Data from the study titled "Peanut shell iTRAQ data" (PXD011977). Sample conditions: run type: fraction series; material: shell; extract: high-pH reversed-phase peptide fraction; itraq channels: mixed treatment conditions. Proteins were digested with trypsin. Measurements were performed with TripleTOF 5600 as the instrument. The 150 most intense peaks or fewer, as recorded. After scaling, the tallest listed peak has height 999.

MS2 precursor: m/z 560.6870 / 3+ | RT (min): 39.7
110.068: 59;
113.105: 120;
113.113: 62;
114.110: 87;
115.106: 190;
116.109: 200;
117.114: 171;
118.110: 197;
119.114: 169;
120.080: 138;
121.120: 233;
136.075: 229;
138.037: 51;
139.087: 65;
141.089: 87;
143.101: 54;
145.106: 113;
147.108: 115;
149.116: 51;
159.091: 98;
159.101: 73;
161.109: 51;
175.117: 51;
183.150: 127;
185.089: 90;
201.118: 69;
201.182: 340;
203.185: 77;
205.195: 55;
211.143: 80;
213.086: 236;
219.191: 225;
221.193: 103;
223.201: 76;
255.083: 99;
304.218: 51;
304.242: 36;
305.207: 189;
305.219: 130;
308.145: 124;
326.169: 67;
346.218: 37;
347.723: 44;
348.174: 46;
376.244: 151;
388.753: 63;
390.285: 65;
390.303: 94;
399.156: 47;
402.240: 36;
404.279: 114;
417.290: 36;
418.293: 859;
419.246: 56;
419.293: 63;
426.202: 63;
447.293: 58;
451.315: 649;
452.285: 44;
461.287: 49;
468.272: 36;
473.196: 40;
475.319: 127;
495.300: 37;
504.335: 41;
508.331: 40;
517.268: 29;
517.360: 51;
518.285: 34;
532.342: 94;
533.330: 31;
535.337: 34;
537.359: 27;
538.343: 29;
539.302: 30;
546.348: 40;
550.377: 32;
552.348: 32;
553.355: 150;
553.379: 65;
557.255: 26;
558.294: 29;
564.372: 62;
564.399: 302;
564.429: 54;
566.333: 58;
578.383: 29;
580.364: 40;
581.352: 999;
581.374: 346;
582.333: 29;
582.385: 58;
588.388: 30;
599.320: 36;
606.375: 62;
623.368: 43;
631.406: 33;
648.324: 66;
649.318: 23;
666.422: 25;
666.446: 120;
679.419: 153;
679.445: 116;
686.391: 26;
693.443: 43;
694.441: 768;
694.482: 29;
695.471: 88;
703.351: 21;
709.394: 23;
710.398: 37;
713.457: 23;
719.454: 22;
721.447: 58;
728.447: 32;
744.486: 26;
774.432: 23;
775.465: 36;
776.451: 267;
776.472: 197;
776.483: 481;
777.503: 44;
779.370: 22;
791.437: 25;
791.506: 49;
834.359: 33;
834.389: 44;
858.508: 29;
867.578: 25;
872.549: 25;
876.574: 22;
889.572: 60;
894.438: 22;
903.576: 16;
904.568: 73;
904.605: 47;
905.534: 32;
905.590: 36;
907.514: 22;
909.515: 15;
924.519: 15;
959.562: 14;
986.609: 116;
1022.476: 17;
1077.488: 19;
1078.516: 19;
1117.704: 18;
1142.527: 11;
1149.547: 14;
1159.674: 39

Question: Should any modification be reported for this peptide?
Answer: Yes, specifically an iTRAQ 8-plex tag on the N-terminus and an iTRAQ 8-plex tag on K9.

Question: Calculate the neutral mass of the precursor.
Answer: From (m/z − 1.00728) × 3 we get 1679.039 Da.

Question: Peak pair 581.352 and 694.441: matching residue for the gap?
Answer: A difference of 113.089 is observed; it matches leucine or isoleucine (L/I), residue mass 113.084.

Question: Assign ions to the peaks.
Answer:
451.315  y1
564.399  y2
679.419  y3
776.483  y4
889.572  y5
986.609  y6
418.293  b1
581.352  b2
694.441  b3
791.506  b4
904.568  b5
872.549  y5-NH3
623.368  y8-NH3++
390.303  a1
553.355  a2
666.446  a3
876.574  a5
185.089  PD-CO internal
211.143  IP internal
213.086  PD internal
326.169  LPD internal
136.075  Imm-Y
113.105  tag reporter
113.113  tag reporter
114.110  tag reporter
115.106  tag reporter
116.109  tag reporter
117.114  tag reporter
118.110  tag reporter
119.114  tag reporter
121.120  tag reporter
419.293  b1 M+1

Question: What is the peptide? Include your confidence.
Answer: [iTRAQ8plex]-IYIPLPDLK[iTRAQ8plex]
P(correct): 0.99
Further peaks fit a co-eluting peptide: [iTRAQ8plex]-AVMIGLAQAGSVGEMDINR/4 at m/z 559.80, with y1 175.117, y3 402.240, y4 517.268, y10 1077.488, b9 1159.674